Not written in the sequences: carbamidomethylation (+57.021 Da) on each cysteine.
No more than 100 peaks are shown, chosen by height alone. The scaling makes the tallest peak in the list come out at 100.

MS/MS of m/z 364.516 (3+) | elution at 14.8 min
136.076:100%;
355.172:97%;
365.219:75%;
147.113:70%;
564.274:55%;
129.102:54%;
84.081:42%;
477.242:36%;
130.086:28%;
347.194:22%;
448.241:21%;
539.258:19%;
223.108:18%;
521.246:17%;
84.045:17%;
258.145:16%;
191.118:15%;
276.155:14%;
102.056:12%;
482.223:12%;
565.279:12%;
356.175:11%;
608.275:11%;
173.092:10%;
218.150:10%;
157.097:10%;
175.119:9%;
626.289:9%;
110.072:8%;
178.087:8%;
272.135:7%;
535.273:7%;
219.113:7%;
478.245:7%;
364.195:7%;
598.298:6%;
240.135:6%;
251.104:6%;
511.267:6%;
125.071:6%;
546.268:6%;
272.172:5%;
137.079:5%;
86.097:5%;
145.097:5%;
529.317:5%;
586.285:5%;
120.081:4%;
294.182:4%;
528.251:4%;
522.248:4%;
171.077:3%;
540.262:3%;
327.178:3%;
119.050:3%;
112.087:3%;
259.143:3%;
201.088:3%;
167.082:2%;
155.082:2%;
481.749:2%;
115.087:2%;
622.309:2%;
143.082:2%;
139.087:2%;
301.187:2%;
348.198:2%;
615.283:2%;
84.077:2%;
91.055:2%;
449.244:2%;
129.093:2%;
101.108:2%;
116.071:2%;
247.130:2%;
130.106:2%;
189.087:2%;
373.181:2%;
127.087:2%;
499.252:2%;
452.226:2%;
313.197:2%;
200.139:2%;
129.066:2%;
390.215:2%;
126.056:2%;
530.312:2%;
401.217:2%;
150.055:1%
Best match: ESRPSSTAEK (almost certain, 99%)
Modified residues: none
Molecular formula: C43H74N14O19
Calculated monoisotopic mass: 1090.5255 Da
Bonds covered: 8 of 9
Taxon: Mus musculus
Fragment assignments:
147.11	y1+ +K
276.16	y2+ +E
347.19	y3+ +A
448.24	y4+ +T
535.27	y5+ +S
622.31	y6+ +S
481.75	y9++ +SRP
373.18	b3+ +ESR
129.10	y1-H2O+
130.09	y1-NH3+
258.15	y2-H2O+
355.17	b3-H2O+
178.09	b3-H2O++
452.23	b4-H2O+
539.26	b5-H2O+
626.29	b6-H2O+
102.06	a1+
189.09	a2+
546.27	precursor++
84.05	imm E-H2O
84.08	imm K-NH3
101.11	imm K
112.09	imm R-NH3
130.11	y1-H2O+ 13C
348.20	y3+ 13C
356.18	b3-H2O+ 13C
449.24	y4+ 13C
540.26	b5-H2O+ 13C

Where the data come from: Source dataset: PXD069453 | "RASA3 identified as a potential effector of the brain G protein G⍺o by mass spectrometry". Sample from Mus musculus. Recorded for this sample: material: whole brain lysate immunoprecipitate; treatment: anti-Gαo IP, GDP; dose: 100 µM nucleotide; extract: gel plug in-gel tryptic digest. Proteins were digested with trypsin. Tandem mass spectra were obtained on Q Exactive Plus.